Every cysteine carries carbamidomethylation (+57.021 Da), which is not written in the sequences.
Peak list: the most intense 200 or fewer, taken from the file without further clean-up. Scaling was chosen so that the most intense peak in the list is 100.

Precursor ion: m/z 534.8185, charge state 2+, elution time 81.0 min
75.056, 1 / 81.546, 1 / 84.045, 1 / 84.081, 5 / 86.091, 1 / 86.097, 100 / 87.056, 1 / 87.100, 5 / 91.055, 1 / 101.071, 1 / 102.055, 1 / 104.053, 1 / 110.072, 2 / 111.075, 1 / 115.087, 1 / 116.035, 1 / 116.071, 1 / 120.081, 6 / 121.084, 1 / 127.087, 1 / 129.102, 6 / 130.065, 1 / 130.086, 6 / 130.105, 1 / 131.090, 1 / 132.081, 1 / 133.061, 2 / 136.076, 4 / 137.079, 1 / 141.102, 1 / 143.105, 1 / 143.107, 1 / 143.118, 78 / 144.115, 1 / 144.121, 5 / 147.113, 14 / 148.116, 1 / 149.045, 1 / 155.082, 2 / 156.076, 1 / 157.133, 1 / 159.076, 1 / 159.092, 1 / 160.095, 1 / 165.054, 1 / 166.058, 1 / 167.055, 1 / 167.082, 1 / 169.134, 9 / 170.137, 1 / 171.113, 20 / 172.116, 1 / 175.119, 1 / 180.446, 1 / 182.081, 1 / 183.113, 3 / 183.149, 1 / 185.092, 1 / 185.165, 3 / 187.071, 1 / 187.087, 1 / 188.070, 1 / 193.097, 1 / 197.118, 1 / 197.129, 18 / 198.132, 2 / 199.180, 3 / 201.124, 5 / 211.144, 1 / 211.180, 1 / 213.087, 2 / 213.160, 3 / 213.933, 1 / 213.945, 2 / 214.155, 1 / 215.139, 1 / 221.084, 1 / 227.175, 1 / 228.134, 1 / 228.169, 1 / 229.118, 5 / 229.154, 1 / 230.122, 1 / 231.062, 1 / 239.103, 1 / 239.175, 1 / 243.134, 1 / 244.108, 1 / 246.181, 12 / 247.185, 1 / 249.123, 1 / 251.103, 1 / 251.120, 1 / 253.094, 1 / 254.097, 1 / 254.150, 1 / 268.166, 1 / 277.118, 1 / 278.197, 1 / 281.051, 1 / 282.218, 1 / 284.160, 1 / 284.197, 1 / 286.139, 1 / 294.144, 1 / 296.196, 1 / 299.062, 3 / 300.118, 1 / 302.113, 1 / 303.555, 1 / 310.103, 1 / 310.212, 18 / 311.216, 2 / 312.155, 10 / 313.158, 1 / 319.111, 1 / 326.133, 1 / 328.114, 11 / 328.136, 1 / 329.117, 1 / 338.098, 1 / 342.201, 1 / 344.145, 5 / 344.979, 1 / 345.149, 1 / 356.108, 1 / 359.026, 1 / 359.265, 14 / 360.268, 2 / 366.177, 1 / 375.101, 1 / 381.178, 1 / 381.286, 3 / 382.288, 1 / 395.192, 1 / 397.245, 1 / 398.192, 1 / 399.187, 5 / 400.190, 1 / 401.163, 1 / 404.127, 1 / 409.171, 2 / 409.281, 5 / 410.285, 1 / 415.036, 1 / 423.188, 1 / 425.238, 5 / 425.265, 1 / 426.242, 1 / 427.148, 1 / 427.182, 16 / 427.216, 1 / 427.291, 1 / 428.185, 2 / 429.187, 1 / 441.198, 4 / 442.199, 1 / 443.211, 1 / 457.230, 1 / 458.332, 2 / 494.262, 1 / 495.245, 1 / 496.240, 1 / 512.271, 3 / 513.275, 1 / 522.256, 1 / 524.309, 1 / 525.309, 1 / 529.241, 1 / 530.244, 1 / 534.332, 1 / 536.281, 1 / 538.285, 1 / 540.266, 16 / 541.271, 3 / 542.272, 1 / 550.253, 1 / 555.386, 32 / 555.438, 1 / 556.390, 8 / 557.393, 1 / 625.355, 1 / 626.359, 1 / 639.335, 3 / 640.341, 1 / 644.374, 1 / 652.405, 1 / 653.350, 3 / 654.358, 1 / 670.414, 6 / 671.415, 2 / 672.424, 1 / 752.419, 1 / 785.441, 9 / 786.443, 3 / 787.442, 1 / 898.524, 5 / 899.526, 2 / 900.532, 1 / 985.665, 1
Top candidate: GLLDDPVIVK (confidence 99%)
PTMs: none; Monoisotopic mass: 1067.6227 Da; Bonds covered: 8 of 9; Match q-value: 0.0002; Precursor neutral mass: 1067.622 Da
Annotation:
immonium L/I 86.097
a2 143.118
y5 555.386
b2 171.113
internal PV 197.129
internal PVI 310.212
internal DDPV 427.182
y1 147.113
y3 359.265
y2 246.181
internal DDP 328.114
internal DPV 312.155
y7 785.441
internal PV-CO 169.134
y5 iso1 556.390
y1-H2O 129.102
y1-NH3 130.086
y6 670.414
internal LDD 344.145
internal DPVI 425.238
internal PVIV 409.281
internal LD 229.118
immonium L/I iso1 87.100
immonium K-NH3 84.081
internal LD-CO 201.124
a2 iso1 144.121
y8 898.524
internal LDDP 441.198
internal VI-CO 185.165
internal VI 213.160
y7 iso1 786.443
internal LL-CO 199.180
internal PVI iso1 311.216
internal DDPV iso1 428.185
y4 458.332
internal DP 213.087
y8 iso1 899.526
y6 iso1 671.415
internal PV iso1 198.132
y3 iso1 360.268
b2 iso1 172.116
y5 iso2 557.393
y2-H2O 228.169
internal DDP iso1 329.117
y2 iso1 247.185
internal DPVI iso1 426.242
internal DPV iso1 313.158
internal PVIV iso1 410.285
y7 iso2 787.442
b3 284.197
internal PV-CO iso1 170.137
internal LLDD 457.230
b5-H2O 496.240
y1 iso1 148.116
internal LDD iso1 345.149
internal DDPV iso2 429.187
internal LL 227.175
internal LDDP iso1 442.199
y6 iso2 672.424
y2-NH3 229.154
y1-H2O iso1 130.105
y5++ 278.197
y6-H2O 652.405
internal DD 231.062
internal LLD 342.201
internal DP-CO 185.092
internal LD iso1 230.122
y1-NH3 iso1 131.090
y8 iso2 900.532

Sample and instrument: The biological source of the sample is Staphylococcus aureus. Sample details: strain: SA191REV (sequence type 239); material: cells; medium: LB. The digesting enzyme was trypsin. Acquisition instrument: Q Exactive HF.